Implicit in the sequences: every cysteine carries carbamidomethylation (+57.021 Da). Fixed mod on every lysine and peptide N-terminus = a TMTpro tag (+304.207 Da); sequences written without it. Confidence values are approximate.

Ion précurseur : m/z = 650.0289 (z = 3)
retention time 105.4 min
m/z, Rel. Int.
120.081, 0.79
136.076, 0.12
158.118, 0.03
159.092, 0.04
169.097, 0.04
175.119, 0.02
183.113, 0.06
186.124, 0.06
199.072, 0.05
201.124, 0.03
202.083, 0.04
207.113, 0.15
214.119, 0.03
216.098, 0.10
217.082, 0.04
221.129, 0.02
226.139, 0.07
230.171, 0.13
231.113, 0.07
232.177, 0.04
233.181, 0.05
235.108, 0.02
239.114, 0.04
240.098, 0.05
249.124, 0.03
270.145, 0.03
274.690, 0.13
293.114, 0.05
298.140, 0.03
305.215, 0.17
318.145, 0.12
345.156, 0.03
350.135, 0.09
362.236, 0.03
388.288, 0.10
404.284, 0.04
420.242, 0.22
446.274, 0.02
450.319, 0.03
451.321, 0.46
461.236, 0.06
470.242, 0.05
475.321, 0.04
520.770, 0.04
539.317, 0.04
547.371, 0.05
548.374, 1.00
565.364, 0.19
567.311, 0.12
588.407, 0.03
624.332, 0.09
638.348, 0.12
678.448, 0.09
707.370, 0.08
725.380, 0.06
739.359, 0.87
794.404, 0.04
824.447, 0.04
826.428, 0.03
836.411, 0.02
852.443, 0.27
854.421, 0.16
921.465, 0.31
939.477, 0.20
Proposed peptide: DFGDLSFTNVPK
Match probability: 99%
Could also be: none
Mods: only the fixed ones
Molecular formula: C77[13C]14H140N16[15N]4O26
Calculated monoisotopic mass: 1947.0599 Da
Share of listed intensity explained: 69%
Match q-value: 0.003
Protein match: Arginase-2, mitochondrial (Arg2, O08701)
Location: 67-78
Taxon: Rattus norvegicus
Measured neutral mass: 1947.065 Da
Fragment annotation: 120.081 [imm(F)] | 183.113 [LS-H2O internal] | 186.124 [NV-CO internal] | 201.124 [LS internal] | 207.113 [SF-CO internal] | 214.119 [NV internal] | 216.098 [TN internal] | 221.129 [FT-CO internal] | 231.113 [FT-H2O internal] | 235.108 [SF internal] | 249.124 [FT internal] | 274.690 [y2++] | 305.215 [tag ion] | 420.242 [b1] | 451.321 [y1] | 539.317 [a2] | 548.374 [y2] | 567.311 [b2] | 624.332 [b3] | 739.359 [b4] | 824.447 [a5] | 852.443 [b5] | 921.465 [b6-H2O] | 939.477 [b6]

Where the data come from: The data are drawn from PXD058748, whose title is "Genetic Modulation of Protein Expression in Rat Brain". Organism(s): Rattus norvegicus. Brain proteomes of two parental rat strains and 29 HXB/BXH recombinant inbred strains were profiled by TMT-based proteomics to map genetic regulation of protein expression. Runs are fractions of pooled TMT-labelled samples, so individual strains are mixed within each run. Sample conditions: material: whole brain. The protein sample was treated with trypsin for digestion. How were the spectra acquired? On Orbitrap Fusion, using HCD.